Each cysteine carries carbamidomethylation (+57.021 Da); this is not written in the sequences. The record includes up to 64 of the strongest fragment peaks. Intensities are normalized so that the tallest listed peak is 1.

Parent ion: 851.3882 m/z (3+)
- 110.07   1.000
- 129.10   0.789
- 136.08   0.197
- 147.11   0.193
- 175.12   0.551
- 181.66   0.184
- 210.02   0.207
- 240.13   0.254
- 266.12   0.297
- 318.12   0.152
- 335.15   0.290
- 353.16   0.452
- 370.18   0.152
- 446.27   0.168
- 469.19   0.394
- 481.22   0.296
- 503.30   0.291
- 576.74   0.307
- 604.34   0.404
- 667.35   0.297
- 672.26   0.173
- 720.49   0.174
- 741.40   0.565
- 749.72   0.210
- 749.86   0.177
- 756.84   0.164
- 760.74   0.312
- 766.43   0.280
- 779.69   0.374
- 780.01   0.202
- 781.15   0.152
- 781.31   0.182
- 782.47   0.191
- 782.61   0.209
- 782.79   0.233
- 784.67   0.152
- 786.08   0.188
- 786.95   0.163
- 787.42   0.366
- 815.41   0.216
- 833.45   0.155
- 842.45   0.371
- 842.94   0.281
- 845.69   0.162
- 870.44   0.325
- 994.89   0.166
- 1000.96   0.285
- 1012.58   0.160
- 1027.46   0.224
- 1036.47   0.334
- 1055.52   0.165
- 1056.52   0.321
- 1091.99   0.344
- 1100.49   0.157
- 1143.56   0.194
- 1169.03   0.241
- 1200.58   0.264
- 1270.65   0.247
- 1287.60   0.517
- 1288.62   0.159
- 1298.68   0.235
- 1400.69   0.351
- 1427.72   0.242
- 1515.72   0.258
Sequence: SQHQASSSSHDLSGSWEHTSLQR
Probability correct: 0.99
Modifications: none
Bonds covered: 15 of 22
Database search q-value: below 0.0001
Protein match: Protein Shroom2 (Shroom2, A2ALU4)
Protein positions: 145-167
Taxon: Mus musculus
Ion assignments: imm H = 110.07 | y(6) = 741.40 | y(1) = 175.12 | y(11) = 1287.60 | b(3) = 353.16 | y(5) = 604.34 | y(21)+++ = 779.69 | y(12) = 1400.69 | y(20)-NH3++ = 1091.99 | y(19)++ = 1036.47 | y(7) = 870.44 | y(8) = 1056.52 | b(11)++ = 576.74 | int(QH) = 266.12 | b(4) = 481.22 | y(4) = 503.30 | b(3)-H2O = 335.15 | y(18)++ = 1000.96 | y(10) = 1200.58 | y(13) = 1515.72 | y(21)++ = 1169.03 | y(9) = 1143.56 | y(13)-NH3++ = 749.86 | y(20)++ = 1100.49

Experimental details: Biological source: Mus musculus. Proteins were cut into peptides with trypsin. Mass spectrometer Orbitrap Eclipse, fragmentation HCD.